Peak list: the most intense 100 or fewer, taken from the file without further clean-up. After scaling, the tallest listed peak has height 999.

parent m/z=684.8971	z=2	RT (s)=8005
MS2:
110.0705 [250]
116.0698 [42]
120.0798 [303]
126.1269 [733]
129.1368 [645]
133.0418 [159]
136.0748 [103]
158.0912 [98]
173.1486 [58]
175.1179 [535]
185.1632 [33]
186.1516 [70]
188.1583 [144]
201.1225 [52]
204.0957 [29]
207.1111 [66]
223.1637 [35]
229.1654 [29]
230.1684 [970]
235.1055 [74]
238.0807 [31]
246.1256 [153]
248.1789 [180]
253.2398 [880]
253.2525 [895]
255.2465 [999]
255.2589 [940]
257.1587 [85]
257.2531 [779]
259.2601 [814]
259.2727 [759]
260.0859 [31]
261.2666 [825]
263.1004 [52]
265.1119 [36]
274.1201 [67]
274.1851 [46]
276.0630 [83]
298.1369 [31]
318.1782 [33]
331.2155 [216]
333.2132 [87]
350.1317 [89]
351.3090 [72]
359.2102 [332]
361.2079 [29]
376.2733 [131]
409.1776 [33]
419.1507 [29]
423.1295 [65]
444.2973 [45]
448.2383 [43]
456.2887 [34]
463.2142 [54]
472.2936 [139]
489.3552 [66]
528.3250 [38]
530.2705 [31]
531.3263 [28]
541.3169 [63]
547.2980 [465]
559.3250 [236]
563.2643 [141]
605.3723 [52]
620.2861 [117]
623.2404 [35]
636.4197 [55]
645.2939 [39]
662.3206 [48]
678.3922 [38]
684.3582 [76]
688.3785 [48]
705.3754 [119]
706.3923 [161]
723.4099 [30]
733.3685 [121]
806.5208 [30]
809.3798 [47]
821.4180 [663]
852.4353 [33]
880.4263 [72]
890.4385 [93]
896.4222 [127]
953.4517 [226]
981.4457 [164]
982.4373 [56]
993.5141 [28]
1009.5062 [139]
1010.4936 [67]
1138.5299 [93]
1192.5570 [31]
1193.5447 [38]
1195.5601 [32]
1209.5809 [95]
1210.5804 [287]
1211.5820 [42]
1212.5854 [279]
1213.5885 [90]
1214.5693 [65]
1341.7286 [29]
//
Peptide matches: {"[+229.1629]-MSDGLFLK[+229.1629]": "high"}
Modifications: a TMT 6/10/11-plex tag on the N-terminus and a TMT 6/10/11-plex tag on K8
Elemental formula: C57[13C]8H107N11[15N]2O16S
Calculated monoisotopic mass: 1367.7889 Da
Share of listed intensity explained: 20%
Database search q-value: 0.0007
From protein: Isocitrate dehydrogenase [NAD] subunit, mitochondrial (MGAL_10B075138, A0A8B6CIE6)
Protein positions: 207-214
Measured neutral mass: 1367.780 Da
Order taken from the database: none
Fragment assignments: 120.0798 [immonium F] | 126.1269 [reporter] | 129.1368 [reporter] | 230.1684 [cleaved tag] | 333.2132 [a1+] | 361.2079 [b1+] | 376.2733 [y1+] | 448.2383 [b2+] | 489.3552 [y2+] | 563.2643 [b3+] | 620.2861 [b4+] | 636.4197 [y3+] | 705.3754 [a5+] | 733.3685 [b5+] | 806.5208 [y5+] | 852.4353 [a6+] | 880.4263 [b6+] | 993.5141 [b7+]
Another precursor seems to contribute: [+229.1629]-ELSFDC[+57.0215]LVR [z=2] - 175.1179 [y1+] | 274.1851 [y2+] | 472.2936 [b2+] | 547.2980 [y4+] | 559.3250 [b3+] | 662.3206 [y5+] | 706.3923 [b4+] | 821.4180 [b5+] | 896.4222 [y7+] | 981.4457 [b6+] | 1009.5062 [y8+]

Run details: Sample organism: Mytilus galloprovincialis. Experimental condition: material: oocytes; multiplexed conditions: seawater control, DMSO 1.5 M, ethylene glycol 1.5 M, each cryoprotectant with flash freezing or monitored slow freezing; fraction: 7. Proteins were digested with trypsin. The experiment used LTQ Orbitrap Elite as its mass spectrometer.